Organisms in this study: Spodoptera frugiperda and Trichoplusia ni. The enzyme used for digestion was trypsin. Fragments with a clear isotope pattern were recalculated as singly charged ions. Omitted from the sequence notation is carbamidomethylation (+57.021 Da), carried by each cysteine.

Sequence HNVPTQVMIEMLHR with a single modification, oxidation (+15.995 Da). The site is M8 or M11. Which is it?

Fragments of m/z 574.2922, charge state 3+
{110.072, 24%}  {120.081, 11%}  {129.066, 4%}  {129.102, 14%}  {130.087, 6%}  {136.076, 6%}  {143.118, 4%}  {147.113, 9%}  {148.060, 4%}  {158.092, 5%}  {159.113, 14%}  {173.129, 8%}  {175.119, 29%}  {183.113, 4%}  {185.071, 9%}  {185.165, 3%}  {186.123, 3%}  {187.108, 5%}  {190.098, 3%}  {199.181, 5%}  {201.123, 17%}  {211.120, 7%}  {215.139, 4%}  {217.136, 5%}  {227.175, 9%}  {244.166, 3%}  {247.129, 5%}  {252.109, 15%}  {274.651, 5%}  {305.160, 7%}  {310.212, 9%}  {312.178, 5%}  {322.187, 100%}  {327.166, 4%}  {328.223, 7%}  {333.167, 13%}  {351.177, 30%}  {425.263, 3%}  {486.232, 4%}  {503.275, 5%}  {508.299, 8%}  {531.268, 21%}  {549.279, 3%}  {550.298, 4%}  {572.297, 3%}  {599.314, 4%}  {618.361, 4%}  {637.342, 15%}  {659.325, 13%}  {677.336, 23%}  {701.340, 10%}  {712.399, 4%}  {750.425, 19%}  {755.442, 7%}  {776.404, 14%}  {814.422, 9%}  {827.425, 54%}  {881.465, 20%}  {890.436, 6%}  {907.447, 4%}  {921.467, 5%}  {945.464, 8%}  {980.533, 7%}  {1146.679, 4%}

HNVPTQVMIEM[Oxidation]LHR, modified at M11. M11, not M8, is consistent with y5+ at 701.340, y6+ at 814.422 and b8+ at 907.447.

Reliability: confident, 99%
Annotated peaks:
y1+: 175.12
y2+: 312.18
y3+: 425.26
y4+: 572.30
y5+: 701.34
y6+: 814.42
y7+: 945.46
b2+: 252.11
b3+: 351.18
b5+: 549.28
b6+: 677.34
b7+: 776.40
b8+: 907.45
y1-NH3+: 158.09
y4-CH4SO+: 508.30
y5-CH4SO+: 637.34
y6-CH4SO+: 750.43
y7-CH4SO+: 881.47
y8-CH4SO+: 980.53
b3-H2O+: 333.17
b5-H2O+: 531.27
b6-H2O+: 659.33
int(PTQ): 327.17
imm. H: 110.07